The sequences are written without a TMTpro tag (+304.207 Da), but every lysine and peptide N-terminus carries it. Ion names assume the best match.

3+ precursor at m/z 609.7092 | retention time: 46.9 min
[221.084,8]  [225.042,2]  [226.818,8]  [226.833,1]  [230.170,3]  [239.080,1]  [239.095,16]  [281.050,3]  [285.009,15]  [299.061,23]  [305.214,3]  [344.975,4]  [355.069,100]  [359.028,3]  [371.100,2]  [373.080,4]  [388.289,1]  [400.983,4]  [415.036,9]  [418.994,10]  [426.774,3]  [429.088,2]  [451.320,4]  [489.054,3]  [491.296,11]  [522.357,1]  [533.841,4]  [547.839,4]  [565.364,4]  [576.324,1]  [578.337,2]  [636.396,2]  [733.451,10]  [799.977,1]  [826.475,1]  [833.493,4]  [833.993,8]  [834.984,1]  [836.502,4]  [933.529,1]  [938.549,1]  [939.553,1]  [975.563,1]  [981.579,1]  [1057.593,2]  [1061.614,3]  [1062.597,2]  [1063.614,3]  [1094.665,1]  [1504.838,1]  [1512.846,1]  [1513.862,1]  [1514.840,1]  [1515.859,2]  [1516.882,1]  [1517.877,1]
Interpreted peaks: y(1) +K = 451.320, y(2) +N = 565.364, y(3) +A = 636.396, y(4) +P = 733.451, y(6) +EI = 975.563, b(2)²⁺ +KD = 426.774, b(3) +E = 981.579, b(3)²⁺ = 491.296, b(4) +I = 1094.665, b(4)²⁺ = 547.839, whole tag = 305.214
Candidate sequences:
- KDEIPANK 90%
Modified residues: only the fixed ones
Formula: C63[13C]21H142N14[15N]6O23
Calculated monoisotopic mass: 1826.1083 Da
Precursor error: -1.4 ppm
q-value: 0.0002
Species: Bdellovibrio bacteriovorus
Neutral mass: 1826.106 Da
Order taken from the database: K1-D2

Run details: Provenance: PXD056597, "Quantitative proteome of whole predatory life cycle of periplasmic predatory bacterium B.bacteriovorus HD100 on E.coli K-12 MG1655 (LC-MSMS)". Biological source: Bdellovibrio bacteriovorus HD100. Conditions of this sample: strain: HD100 and K-12 MG1655; material: cell pellet; genotype: wild type; medium: Ca/HEPES buffer. Proteolytic enzyme: trypsin. Instrument for these spectra: Orbitrap Fusion Lumos.